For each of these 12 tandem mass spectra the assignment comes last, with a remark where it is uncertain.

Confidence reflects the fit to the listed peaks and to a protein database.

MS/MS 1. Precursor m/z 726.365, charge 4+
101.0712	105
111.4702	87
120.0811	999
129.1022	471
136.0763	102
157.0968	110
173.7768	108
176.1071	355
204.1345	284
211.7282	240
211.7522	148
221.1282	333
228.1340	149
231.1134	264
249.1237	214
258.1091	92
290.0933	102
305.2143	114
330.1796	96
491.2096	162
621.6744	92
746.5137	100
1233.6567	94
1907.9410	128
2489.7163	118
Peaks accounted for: no assignments
Proposed sequence: no reliable match
Precursor neutral mass: 2901.431 Da

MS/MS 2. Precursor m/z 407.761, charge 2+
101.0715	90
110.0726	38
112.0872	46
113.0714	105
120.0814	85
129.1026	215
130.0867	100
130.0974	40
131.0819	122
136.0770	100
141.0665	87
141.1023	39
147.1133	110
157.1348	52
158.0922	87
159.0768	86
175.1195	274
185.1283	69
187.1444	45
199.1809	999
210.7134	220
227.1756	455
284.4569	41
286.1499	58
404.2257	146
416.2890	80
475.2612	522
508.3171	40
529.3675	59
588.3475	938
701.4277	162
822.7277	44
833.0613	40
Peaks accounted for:
* 175.12 = y1
* 404.23 = y4
* 475.26 = y5
* 588.35 = y6
* 701.43 = y7
* 227.18 = b2
* 158.09 = y1-NH3
* 286.15 = y3-NH3
* 199.18 = a2
* 131.08 = int(TG-CO)
* 141.07 = int(TG-H2O)
* 157.13 = int(IA-CO)
* 159.08 = int(TG)
* 185.13 = int(IA)
* 112.09 = imm. R-NH3
Proposed sequence: ILIATGAR
Certainty: 90%
Precursor neutral mass: 813.507 Da

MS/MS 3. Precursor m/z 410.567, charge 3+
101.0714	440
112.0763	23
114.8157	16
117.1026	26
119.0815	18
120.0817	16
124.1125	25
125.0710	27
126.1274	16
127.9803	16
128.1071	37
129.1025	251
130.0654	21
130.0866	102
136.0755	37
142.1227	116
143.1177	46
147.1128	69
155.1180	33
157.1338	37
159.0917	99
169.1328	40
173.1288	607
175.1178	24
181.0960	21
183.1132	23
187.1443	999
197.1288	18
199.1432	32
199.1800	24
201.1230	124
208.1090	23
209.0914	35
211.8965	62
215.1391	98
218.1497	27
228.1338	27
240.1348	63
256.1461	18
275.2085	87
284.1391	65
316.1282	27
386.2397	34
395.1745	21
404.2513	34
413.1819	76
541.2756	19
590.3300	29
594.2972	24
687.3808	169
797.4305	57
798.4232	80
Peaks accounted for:
* 147.11 = y1
* 275.21 = y2
* 404.25 = y3
* 590.33 = y4
* 687.38 = y5
* 215.14 = b2
* 129.10 = y1-H2O
* 130.09 = y1-NH3
* 386.24 = y3-H2O
* 797.43 = y6-H2O
* 197.13 = b2-H2O
* 187.14 = a2
* 173.13 = int(TV-CO)
* 183.11 = int(TV-H2O)
* 201.12 = int(TV)
* 228.13 = int(VQ)
* 256.15 = int(PW-CO)
* 284.14 = int(PW)
* 316.13 = int(WE)
* 395.17 = int(PWE-H2O)
* 413.18 = int(PWE)
* 541.28 = int(PWEK)
* 101.07 = imm. Q
* 159.09 = imm. W
Proposed sequence: TITVQPWEKK
Certainty: 95%
Protein match: Ribosome-recycling factor (frr, Q0KA19)
Residues: 65-74
Precursor neutral mass: 1228.679 Da

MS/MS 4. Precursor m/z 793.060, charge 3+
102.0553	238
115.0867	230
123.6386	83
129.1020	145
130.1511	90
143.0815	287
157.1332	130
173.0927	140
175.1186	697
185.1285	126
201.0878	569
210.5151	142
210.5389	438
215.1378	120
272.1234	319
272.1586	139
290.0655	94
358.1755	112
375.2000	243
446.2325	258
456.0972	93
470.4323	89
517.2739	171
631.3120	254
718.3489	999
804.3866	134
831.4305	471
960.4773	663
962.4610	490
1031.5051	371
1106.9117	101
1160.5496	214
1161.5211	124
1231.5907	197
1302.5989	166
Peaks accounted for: no assignments
Proposed sequence: not identified
Precursor neutral mass: 2376.158 Da

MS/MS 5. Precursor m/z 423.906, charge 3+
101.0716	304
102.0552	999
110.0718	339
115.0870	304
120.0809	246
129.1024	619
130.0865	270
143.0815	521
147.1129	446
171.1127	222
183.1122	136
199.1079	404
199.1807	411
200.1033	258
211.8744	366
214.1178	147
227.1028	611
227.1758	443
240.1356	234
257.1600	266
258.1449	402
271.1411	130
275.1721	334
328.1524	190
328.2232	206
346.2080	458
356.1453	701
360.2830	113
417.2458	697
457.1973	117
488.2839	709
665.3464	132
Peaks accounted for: no assignments
Proposed sequence: no confident match
Precursor neutral mass: 1268.696 Da

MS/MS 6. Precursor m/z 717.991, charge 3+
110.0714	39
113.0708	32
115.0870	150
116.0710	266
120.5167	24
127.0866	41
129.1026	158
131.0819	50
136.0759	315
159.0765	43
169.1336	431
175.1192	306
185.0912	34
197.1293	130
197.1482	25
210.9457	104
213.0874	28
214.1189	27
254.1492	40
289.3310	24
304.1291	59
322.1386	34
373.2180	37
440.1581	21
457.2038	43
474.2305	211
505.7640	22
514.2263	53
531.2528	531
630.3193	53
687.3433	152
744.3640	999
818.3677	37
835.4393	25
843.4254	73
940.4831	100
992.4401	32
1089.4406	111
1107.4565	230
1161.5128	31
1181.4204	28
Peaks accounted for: no assignments
Proposed sequence: no confident match
Precursor neutral mass: 2150.951 Da

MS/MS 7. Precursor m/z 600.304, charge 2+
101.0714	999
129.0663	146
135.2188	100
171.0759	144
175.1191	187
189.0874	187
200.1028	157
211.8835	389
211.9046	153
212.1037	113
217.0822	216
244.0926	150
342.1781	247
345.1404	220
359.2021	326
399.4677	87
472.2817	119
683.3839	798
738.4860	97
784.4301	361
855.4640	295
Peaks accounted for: no assignments
Proposed sequence: no peptide assigned
Precursor neutral mass: 1198.593 Da

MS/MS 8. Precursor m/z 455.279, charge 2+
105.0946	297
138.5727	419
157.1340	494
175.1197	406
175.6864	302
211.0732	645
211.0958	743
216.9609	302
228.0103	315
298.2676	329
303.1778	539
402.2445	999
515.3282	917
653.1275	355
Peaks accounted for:
* 175.12 = y1
* 303.18 = y2
* 402.24 = y3
* 515.33 = y4
Proposed sequence: [Gln->pyro-Glu]-QVALLVQR
Certainty: 80%
Precursor neutral mass: 908.543 Da

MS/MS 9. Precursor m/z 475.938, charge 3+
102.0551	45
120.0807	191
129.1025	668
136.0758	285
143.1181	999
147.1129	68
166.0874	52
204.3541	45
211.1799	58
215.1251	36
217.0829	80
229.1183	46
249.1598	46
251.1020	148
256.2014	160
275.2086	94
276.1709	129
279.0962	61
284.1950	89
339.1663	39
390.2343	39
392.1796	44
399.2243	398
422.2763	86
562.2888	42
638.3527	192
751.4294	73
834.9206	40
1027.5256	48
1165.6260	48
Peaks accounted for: no assignments
Proposed sequence: unassigned
Precursor neutral mass: 1424.792 Da

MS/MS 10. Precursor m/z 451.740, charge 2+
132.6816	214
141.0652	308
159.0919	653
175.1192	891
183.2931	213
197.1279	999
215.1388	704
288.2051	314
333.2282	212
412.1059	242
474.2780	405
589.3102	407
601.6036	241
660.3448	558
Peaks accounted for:
* 175.12 = y1
* 288.21 = y2
* 474.28 = y3
* 589.31 = y4
* 660.34 = y5
* 215.14 = a2
* 159.09 = imm. W
Proposed sequence: ELADWLR
Certainty: 95%
Protein match: Cyclase family protein (H16_B0964, Q0K2L9)
Residues: 315-321
Precursor neutral mass: 901.465 Da

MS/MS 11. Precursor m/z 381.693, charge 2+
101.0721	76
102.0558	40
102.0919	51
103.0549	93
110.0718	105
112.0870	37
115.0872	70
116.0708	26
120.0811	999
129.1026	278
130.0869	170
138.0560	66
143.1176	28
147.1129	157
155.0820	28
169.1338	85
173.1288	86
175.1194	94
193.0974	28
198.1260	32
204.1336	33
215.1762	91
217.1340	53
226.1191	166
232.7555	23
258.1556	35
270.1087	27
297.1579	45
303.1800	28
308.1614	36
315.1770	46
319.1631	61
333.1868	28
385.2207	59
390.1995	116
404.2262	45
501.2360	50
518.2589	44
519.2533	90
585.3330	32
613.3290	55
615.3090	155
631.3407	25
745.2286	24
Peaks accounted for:
* 147.11 = y1
* 319.16 = y3
* 390.20 = y4
* 518.26 = y5
* 615.31 = y6
* 308.16 = y6(2+)
* 129.10 = y1-H2O
* 130.09 = y1-NH3
* 217.13 = a2
* 198.13 = int(PQ-CO)
* 226.12 = int(PQ)
* 297.16 = int(PQA)
* 101.07 = imm. Q
* 120.08 = imm. F
Proposed sequence: FPQAGDK
Certainty: 98%
Protein match: Thiol peroxidase (tpx, Q0K6X1)
Residues: 17-23
Precursor neutral mass: 761.371 Da

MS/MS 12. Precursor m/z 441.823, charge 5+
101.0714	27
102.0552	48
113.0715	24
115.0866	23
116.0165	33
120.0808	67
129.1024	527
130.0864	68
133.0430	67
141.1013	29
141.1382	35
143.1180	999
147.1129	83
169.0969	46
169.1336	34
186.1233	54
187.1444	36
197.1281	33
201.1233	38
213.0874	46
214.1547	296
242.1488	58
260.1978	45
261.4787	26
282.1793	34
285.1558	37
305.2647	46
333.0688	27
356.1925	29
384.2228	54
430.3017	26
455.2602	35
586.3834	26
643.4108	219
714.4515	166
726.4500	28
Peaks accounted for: no assignments
Proposed sequence: none found
Precursor neutral mass: 2204.079 Da

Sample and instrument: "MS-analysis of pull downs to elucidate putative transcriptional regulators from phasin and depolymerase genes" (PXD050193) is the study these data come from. Sample source (organism): Cupriavidus necator H16. The digesting enzyme was trypsin. Acquisition instrument: Q Exactive HF. The software merged each recognised isotope cluster into one peak at charge 1.